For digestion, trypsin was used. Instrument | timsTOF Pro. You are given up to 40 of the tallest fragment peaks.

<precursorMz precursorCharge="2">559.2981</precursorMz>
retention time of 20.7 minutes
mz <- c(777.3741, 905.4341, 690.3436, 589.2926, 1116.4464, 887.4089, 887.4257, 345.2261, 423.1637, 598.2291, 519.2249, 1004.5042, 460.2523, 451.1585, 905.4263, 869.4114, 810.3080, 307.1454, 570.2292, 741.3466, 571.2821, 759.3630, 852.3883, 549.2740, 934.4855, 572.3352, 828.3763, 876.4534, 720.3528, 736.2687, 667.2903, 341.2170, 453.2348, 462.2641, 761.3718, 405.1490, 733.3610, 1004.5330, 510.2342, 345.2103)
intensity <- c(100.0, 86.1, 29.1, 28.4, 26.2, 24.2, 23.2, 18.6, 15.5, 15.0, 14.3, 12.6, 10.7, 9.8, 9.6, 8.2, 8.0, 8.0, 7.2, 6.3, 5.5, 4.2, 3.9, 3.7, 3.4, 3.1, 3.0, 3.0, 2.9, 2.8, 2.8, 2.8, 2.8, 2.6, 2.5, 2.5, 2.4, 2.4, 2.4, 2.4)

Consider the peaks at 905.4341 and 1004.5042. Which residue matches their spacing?
The residue matching the gap of 99.0701 is valine (V), residue mass 99.0684.

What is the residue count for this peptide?
10 residues long.

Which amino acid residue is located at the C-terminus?
The residue is arginine (R).

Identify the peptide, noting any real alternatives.
IVQSTEDLGR (almost certain)

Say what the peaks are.
777.3741,y7
905.4341,y8
690.3436,y6
589.2926,y5
887.4257,y8-H2O
345.2261,y3
1004.5042,y9
460.2523,y4
571.2821,y5-H2O
759.3630,y7-H2O
341.2170,b3

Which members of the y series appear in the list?
y3, y4, y5, y6, y7, y8 and y9.

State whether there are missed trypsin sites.
No, none.